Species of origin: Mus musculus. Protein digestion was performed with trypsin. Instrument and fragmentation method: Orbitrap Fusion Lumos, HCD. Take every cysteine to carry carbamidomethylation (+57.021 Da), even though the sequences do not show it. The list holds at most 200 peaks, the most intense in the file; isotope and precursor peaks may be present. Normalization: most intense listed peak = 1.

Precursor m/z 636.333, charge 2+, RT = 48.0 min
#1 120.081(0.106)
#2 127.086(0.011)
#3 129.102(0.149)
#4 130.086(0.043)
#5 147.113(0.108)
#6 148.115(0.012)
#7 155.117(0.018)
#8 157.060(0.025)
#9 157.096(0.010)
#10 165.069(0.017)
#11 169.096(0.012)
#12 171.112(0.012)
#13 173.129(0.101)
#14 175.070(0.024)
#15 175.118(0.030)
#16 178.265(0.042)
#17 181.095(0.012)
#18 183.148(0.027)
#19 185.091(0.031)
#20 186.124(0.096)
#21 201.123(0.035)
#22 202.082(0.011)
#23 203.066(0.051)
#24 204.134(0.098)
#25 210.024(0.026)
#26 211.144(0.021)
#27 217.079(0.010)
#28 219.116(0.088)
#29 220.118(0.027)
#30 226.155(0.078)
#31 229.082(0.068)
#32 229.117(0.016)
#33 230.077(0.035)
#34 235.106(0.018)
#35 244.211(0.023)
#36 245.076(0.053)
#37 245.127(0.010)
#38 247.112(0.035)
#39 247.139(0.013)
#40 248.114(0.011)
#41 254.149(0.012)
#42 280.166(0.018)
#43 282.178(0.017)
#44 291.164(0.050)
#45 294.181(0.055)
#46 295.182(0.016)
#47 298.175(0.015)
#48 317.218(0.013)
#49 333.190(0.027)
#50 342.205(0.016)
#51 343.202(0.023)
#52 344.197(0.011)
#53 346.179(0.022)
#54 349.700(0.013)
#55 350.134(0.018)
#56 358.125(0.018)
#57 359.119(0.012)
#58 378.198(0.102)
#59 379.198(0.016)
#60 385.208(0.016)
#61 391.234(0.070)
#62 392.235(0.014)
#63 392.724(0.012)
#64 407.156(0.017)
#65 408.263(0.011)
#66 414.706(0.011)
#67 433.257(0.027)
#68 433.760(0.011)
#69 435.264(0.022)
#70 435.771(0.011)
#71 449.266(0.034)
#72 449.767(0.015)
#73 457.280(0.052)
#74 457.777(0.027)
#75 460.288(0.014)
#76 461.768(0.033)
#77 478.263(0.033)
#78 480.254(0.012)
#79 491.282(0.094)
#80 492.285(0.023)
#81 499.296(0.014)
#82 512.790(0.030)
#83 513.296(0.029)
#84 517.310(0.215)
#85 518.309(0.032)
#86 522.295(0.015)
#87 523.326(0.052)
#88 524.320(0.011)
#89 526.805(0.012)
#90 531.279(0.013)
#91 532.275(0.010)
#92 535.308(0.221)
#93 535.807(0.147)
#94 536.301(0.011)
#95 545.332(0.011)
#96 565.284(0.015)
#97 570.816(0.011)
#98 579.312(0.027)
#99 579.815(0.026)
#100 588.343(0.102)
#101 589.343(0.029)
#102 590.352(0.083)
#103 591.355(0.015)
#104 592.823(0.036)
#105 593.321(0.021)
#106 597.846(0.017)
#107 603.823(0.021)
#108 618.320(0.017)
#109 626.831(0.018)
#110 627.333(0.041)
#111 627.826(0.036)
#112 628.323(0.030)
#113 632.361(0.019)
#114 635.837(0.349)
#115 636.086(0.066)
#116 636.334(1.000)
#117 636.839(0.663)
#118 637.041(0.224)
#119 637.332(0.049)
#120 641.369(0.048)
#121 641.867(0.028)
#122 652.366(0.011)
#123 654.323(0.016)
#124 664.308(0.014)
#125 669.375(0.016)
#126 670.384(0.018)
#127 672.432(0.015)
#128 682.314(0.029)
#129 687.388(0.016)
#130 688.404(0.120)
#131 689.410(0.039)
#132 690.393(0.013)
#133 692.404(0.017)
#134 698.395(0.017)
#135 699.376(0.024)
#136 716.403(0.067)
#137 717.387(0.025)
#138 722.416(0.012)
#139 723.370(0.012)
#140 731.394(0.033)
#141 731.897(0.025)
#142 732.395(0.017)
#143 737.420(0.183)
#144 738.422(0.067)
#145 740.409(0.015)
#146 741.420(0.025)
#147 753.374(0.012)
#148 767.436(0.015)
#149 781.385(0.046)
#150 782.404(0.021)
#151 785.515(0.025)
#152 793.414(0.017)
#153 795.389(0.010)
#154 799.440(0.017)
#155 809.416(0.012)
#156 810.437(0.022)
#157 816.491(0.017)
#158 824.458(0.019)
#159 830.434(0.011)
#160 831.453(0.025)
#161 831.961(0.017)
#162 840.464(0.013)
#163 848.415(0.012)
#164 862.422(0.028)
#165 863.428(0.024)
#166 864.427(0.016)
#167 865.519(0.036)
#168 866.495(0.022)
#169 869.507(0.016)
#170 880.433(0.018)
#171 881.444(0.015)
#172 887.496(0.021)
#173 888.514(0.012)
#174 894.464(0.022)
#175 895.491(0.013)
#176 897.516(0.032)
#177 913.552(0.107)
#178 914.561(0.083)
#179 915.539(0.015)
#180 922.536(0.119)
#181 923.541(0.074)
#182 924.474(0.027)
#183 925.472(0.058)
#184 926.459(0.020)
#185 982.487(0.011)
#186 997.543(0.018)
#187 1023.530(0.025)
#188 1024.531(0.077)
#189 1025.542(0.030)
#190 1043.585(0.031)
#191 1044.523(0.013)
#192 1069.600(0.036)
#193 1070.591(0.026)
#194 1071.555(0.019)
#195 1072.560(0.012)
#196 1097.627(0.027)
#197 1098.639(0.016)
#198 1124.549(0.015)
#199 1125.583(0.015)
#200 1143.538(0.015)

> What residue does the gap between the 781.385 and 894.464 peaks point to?
Between the peaks lies a gap of 113.079, matching leucine or isoleucine (L/I), for which the residue mass is 113.084.

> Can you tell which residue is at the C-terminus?
K, that is, lysine.

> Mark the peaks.
imm. F: 120.081
y1-H2O: 129.102
y1-NH3: 130.086
y1: 147.113
y1 13C: 148.115
a2: 175.070
y2-H2O: 186.124
b2: 203.066
y2: 204.134
y3: 291.164
internal-FGK: 333.190
b3: 350.134
y4: 378.198
y4 13C: 379.198
b4: 407.156
y8²⁺: 433.257
y8²⁺ 13C: 433.760
y9²⁺: 461.768
y5: 491.282
y5 13C: 492.285
y10²⁺: 535.308
y10²⁺ 13C: 535.807
y6: 590.352
y6 13C: 591.355
y11²⁺: 592.823
y11²⁺ 13C: 593.321
precursor-H2O²⁺: 627.333
precursor-NH3²⁺: 627.826
precursor-NH3²⁺ 13C: 628.323
precursor²⁺: 636.334
precursor²⁺ 13C: 636.839
a6: 654.323
b6-H2O: 664.308
b6: 682.314
y7: 737.420
y7 13C: 738.422
b7: 781.385
y8: 865.519
b8: 894.464
y9: 922.536
y9 13C: 923.541
y10: 1069.600

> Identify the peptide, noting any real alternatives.
SDFGKFVLSSGK [very strong, 99%]

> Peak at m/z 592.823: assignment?
m/z 592.823 is assigned as y11²⁺, that is, the last 11 residues (DFGKFVLSSGK), charge 2+.

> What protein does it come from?
Calreticulin (Calr, P14211), residues 44 to 55.